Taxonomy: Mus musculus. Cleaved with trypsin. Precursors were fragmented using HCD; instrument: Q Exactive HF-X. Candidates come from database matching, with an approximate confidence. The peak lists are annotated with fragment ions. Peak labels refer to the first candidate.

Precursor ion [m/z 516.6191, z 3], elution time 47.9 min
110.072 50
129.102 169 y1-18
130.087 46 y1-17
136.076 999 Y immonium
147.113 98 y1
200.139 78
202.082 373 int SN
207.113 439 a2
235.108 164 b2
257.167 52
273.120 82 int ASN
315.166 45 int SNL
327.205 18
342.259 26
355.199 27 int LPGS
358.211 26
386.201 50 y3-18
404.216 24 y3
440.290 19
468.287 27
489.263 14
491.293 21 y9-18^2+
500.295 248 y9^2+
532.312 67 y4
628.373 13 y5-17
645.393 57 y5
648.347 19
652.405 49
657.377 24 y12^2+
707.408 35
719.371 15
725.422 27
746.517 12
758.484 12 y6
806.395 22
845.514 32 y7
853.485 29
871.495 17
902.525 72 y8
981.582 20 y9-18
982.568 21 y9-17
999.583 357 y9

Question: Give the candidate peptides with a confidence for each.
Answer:
1. YASNLPGSLLKEQK, probability 0.99